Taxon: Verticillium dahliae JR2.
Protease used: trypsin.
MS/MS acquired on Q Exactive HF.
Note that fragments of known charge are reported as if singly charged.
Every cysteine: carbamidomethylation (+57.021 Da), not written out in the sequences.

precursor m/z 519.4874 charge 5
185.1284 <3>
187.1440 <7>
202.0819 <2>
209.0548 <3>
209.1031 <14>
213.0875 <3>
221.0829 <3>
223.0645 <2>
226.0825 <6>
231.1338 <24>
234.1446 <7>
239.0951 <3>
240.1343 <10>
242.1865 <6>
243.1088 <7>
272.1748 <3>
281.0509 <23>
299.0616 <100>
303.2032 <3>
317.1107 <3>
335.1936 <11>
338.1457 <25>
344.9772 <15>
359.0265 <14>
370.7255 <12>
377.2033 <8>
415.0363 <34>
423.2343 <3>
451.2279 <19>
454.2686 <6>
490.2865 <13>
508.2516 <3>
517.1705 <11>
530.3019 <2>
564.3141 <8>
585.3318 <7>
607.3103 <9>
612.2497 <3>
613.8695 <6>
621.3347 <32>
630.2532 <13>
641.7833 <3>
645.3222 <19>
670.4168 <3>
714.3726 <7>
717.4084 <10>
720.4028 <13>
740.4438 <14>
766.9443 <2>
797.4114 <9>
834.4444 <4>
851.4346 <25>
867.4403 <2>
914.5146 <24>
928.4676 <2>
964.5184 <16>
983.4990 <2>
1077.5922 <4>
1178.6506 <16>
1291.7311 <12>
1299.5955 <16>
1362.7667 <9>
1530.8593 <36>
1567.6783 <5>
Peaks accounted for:
- 234.1446: y2 +SK
- 335.1936: y3 +T
- 585.3318: y5 +HI
- 714.3726: y6 +E
- 851.4346: y7 +H
- 964.5184: y8 +L
- 1077.5922: y9 +L
- 1178.6506: y10 +T
- 1291.7311: y11 +L
- 1362.7667: y12 +A
- 717.4084: y13++ +A
- 1530.8593: y14 +P
- 209.1031: b2 +AH
- 338.1457: b3 +E
- 451.2279: b4 +L
- 564.3141: b5 +I
- 621.3347: b6 +G
- 720.4028: b7 +V
- 834.4444: b8 +N
- 530.3019: y9-H2O++
- 423.2343: a4
- 240.1343: int(PAA)
Ranking:
1. AHELIGVNQTPAALTLLHEHITSK [99%]
Mods: none | Theoretical neutral mass: 2592.4024 Da | Bond coverage: 19 of 23 | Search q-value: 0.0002